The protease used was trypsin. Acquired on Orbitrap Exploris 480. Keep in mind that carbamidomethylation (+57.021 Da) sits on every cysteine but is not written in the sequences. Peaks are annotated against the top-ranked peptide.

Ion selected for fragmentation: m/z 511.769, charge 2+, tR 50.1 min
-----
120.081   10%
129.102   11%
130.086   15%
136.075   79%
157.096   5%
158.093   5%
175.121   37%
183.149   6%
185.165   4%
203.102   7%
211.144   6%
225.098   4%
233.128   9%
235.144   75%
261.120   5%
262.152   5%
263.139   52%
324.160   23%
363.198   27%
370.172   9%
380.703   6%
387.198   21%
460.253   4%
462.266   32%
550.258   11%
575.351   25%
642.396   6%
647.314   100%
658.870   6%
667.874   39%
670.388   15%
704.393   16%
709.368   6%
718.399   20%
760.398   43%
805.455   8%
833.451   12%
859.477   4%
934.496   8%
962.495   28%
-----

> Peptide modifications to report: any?
No, none.

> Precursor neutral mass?
(m/z − 1.00728) × 2 = 1021.523 Da.

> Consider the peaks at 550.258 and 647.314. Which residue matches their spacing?
A difference of 97.056 is observed; it matches proline (P), residue mass 97.053.

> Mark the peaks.
ion	m/z
Imm-Y	136.075
y1-NH3	158.093
y1	175.121
int LP-CO	183.149
int LP	211.144
a2	235.144
b2	263.139
y5²⁺	324.160
y3-NH3	370.172
y6²⁺	380.703
y3	387.198
y4	550.258
y5	647.314
y6	760.398

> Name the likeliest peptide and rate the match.
#1 YVLPYPDR - near certain